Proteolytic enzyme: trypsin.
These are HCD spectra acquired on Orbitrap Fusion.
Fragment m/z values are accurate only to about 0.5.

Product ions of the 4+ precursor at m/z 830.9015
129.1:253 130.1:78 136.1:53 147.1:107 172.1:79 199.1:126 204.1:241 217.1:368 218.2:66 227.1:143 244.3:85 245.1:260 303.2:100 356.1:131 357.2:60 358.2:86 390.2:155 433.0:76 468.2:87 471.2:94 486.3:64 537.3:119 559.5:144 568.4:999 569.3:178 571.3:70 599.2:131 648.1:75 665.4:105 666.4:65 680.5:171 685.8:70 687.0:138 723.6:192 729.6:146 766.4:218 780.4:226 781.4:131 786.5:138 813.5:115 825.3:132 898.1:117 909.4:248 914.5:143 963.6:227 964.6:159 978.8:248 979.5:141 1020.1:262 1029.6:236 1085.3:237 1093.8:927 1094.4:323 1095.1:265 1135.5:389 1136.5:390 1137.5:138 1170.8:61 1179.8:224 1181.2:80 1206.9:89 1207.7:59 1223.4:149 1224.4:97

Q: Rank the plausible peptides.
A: MLLQIHQVPAEHRESGETEPEEDQFSVGK
ID confidence: 99%

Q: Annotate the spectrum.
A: [(129.1, "y1-H2O"), (147.1, "y1"), (204.1, "y2"), (217.1, "a2"), (227.1, "b2-H2O"), (245.1, "b2"), (303.2, "y3"), (358.2, "b3"), (390.2, "y4"), (433.0, "b7++"), (468.2, "b4-H2O"), (486.3, "b4"), (537.3, "y5"), (568.4, "y10++"), (571.3, "a5"), (599.2, "b5"), (665.4, "y6"), (729.6, "b19+++"), (780.4, "y7"), (781.4, "y7 M+1"), (909.4, "y8"), (963.6, "b8"), (964.6, "b8 M+1"), (978.8, "b17++"), (1093.8, "b19++"), (1135.5, "y10"), (1179.8, "y21++"), (1206.9, "b21++")]

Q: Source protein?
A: RISC-loading complex subunit tarbp2 (tarbp2, Q6GPZ1), residues 212 to 240 (other genes whose proteins hold it: 1).